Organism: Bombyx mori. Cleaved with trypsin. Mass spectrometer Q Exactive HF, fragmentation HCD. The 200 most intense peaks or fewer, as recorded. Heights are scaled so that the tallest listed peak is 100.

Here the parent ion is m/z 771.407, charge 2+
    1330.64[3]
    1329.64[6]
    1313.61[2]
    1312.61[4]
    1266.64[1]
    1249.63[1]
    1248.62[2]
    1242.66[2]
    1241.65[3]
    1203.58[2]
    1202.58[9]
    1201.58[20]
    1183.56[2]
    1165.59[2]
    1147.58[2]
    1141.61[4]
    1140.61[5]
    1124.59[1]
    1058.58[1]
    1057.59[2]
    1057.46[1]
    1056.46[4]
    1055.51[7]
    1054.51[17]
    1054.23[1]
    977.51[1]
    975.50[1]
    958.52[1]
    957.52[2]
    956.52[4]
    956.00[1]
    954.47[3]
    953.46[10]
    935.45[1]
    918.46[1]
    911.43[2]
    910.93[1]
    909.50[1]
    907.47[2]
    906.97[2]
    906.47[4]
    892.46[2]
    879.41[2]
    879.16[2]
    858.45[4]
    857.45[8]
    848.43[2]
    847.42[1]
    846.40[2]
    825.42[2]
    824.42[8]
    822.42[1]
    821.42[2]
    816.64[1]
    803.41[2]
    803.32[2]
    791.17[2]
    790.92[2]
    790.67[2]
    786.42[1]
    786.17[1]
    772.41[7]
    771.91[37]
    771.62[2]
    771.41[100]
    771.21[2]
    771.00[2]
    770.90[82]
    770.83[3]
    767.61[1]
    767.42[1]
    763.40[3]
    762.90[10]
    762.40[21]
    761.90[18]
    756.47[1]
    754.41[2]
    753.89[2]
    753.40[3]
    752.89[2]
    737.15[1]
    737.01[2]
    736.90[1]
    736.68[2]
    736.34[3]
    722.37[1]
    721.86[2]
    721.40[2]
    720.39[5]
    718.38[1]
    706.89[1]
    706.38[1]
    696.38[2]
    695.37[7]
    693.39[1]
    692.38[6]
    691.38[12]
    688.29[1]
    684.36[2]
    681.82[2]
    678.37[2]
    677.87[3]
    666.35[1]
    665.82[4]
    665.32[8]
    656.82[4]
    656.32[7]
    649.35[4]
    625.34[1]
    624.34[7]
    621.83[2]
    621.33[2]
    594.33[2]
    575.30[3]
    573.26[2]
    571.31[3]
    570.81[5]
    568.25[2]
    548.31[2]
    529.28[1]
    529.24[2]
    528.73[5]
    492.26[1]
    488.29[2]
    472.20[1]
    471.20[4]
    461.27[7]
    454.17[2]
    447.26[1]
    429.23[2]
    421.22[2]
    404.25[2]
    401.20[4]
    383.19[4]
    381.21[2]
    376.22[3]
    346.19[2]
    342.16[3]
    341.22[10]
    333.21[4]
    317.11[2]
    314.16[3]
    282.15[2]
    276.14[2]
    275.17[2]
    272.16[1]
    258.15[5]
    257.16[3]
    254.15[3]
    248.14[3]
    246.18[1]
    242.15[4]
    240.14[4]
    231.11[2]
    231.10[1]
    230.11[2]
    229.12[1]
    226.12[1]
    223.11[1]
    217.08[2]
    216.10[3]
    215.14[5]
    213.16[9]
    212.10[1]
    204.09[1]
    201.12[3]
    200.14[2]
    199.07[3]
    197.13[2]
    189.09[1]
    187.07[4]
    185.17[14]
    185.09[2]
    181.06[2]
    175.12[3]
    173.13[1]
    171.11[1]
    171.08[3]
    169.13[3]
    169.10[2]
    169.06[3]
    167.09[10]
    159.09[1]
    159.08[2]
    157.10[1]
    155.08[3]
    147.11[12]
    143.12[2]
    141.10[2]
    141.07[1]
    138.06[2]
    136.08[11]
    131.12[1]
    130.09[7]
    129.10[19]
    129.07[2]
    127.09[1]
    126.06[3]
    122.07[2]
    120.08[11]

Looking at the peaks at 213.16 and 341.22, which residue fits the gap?
Spacing 128.06 -> glutamine (Q), residue mass 128.06.

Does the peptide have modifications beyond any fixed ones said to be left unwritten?
No, none.

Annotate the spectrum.
120.08 (imm F); 129.07 (internal GA); 129.10 (y1-18); 130.09 (y1-17); 136.08 (imm Y); 141.07 (internal AS-18); 147.11 (y1); 159.08 (internal AS); 185.17 (a2); 213.16 (b2); 216.10 (internal GAS); 231.10 (internal TE); 240.14 (internal ASV-18); 242.15 (internal LQ); 246.18 (y2); 248.14 (internal QF-28); 258.15 (internal ASV); 276.14 (internal QF); 333.21 (y3); 341.22 (b3); 404.25 (y4); 461.27 (y5); 488.29 (b4); 624.34 (y6); 625.34 (y6 isotope); 656.32 (y12-18^2+); 656.82 (y12-18^2+ isotope); 665.32 (y12^2+); 665.82 (y12^2+ isotope); 695.37 (y7); 696.38 (y7 isotope); 718.38 (b6); 721.86 (y13^2+); 722.37 (y13^2+ isotope); 762.40 (precursor-18^2+); 762.90 (precursor-18^2+ isotope); 763.40 (precursor-18^2+ 2nd isotope); 824.42 (y8); 825.42 (y8 isotope); 847.42 (b7); 918.46 (b8); 935.45 (y9-18); 953.46 (y9); 954.47 (y9 isotope); 1054.51 (y10); 1055.51 (y10 isotope); 1183.56 (y11-18); 1201.58 (y11); 1202.58 (y11 isotope); 1203.58 (y11 2nd isotope); 1312.61 (y12-17); 1313.61 (y12-17 isotope); 1329.64 (y12); 1330.64 (y12 isotope)

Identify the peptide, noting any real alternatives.
VLQFTEEAYGASVK (0.99)

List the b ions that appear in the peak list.
b2, b3, b4, b6, b7 and b8.

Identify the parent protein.
Nesprin-1 (A0A8R2LZE5), residues 15874 to 15887 (not unique: other genes encoding it, 8).

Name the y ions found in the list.
y1, y2, y3, y4, y5, y6, y7, y8, y9, y10, y11, y12 and y13.